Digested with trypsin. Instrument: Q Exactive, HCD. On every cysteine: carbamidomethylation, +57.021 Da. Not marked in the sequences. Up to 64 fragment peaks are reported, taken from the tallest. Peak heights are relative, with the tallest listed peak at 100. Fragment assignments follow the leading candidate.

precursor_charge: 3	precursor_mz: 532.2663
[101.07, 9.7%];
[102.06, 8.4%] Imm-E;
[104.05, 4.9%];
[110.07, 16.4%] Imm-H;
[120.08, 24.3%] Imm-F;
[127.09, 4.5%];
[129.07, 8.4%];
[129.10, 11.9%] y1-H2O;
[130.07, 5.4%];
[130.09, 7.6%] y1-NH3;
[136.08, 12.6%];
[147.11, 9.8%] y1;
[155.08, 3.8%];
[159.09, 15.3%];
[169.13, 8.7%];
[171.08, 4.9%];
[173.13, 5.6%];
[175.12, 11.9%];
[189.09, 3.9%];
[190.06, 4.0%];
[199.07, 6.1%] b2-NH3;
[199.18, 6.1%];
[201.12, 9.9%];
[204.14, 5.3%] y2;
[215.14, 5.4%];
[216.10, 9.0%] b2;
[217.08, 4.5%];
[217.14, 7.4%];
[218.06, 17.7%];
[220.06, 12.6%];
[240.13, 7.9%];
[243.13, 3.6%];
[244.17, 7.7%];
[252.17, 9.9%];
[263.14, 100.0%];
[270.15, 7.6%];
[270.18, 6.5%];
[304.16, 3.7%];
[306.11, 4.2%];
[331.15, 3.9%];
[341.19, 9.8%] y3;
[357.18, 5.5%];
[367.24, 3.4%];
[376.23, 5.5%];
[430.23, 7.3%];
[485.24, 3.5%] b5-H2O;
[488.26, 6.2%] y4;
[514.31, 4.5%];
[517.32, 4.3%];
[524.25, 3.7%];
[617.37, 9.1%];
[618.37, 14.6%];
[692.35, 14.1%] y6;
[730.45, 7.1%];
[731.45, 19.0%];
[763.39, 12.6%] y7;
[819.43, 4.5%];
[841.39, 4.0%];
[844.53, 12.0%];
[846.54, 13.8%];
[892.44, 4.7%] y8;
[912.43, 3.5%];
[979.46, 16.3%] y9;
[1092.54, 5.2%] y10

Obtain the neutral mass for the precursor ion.
From (m/z − 1.00728) × 3 we get 1593.777 Da.

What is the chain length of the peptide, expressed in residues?
15 residues in total.

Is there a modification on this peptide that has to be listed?
None to report.

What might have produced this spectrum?
TNSSLLSEAGFFHGK (prob. 0.99)

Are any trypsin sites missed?
The peptide contains none.

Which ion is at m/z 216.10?
The annotation at m/z 216.10 is b2, which stands for the first 2 residues (TN), charge 1+.

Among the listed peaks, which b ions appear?
b2.

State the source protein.
Carbohydrate deacetylase (YDJC, A0A8V0ZX16, Gallus gallus), residues 76 to 90.